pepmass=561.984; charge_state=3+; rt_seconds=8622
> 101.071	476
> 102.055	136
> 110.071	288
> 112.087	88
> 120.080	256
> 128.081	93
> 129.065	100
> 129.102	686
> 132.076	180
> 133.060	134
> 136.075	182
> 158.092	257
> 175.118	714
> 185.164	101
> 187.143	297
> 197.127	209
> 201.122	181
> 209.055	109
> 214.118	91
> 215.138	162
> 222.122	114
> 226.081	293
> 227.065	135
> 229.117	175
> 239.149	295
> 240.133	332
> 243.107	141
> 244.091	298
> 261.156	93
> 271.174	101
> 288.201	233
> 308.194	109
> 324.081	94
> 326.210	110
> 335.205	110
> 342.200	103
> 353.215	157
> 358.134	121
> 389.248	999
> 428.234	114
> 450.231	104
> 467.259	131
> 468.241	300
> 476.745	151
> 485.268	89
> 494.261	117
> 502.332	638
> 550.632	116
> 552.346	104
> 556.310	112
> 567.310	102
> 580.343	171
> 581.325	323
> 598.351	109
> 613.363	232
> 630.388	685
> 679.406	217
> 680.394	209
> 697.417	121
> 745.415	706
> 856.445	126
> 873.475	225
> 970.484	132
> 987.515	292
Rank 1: QKLDLVNQDQITLR
Estimated confidence: 0.99
Molecular formula: C72H126N22O24
Monoisotopic mass: 1682.9315 Da
Intensity explained: 75%
Bonds covered: 10 of 13
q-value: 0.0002
Taxon: Brugia malayi
Neutral mass: 1682.930 Da
Order not shown by the fragments: Q1-D4
Peaks accounted for: a1 (101.071), imm(R-17) (112.087), b2-18(2+) (120.080), y1-17 (158.092), y1 (175.118), int IT-28 (187.143), int IT-18 (197.127), int LD-28 (201.122), int VN (214.118), int IT (215.138), int LD (229.117), b2-18 (239.149), b2-17 (240.133), int NQ (243.107), int QD (244.091), y2-17 (271.174), y2 (288.201), int LDL (342.200), b3-17 (353.215), int NQD (358.134), y3 (389.248), y7-18(2+) (428.234), b4-18 (467.259), b4-17 (468.241), b4 (485.268), y8(2+) (494.261), y4 (502.332), parent-17(3+) (556.310), b5-18 (580.343), b5-17 (581.325), b5 (598.351), y5-17 (613.363), y5 (630.388), b6-18 (679.406), b6-17 (680.394), b6 (697.417), y6 (745.415), y7-17 (856.445), y7 (873.475), y8-17 (970.484), y8 (987.515)

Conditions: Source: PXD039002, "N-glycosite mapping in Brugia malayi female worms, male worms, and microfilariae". Sample origin: Brugia malayi. Recorded for this sample: material: whole worms; time: adult male; treatment: PNGase F deglycosylation in 18O water; extract: total tryptic peptides (no enrichment). Cleaved with trypsin. Acquired on Q Exactive.